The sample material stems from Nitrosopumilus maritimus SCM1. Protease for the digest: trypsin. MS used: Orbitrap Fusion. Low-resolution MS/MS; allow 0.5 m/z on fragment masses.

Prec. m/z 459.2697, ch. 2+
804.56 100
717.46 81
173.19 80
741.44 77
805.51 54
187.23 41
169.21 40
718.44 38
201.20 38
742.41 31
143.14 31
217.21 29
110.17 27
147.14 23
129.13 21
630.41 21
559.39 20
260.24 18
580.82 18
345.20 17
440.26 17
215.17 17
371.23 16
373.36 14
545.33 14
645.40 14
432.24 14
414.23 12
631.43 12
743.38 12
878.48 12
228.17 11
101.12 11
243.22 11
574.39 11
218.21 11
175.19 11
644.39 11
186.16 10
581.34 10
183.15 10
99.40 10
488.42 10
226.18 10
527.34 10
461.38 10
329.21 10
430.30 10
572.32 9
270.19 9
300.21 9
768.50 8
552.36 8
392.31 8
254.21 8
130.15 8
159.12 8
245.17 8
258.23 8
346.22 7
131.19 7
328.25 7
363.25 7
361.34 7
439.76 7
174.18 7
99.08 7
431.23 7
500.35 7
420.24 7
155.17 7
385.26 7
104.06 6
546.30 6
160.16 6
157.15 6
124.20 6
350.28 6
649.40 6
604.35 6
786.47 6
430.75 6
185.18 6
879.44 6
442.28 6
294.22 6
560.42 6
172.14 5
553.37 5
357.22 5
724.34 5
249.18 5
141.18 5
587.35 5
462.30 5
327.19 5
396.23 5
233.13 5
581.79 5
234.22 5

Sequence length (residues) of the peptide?
9 residues long.

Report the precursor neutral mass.
Computed: 916.525 Da. Method: (m/z − 1.00728) × 2.

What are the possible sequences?
ISSAADIIK, 0.99

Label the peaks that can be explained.
y1 147.14; y3 373.36; y4 488.42; y5 559.39; y6 630.41; y7 717.46; y8 804.56; b2 201.20; b5 430.30; b6 545.33; y1-H2O 129.13; y2-NH3 243.22; y8-H2O 786.47; b2-H2O 183.15; b3-H2O 270.19; b6-H2O 527.34; a2 173.19; y2 or a3 260.24; b6+i 546.30; y5+i 560.42; y7+i 718.44; y8+i 805.51

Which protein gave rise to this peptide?
Chemotaxis protein (Nmar_0445, A9A5E2), residues 342 to 350.

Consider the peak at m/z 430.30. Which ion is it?
Ion: b5. m/z: 430.30. Corresponds to the first 5 residues (ISSAA), charge 1+.

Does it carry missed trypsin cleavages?
No.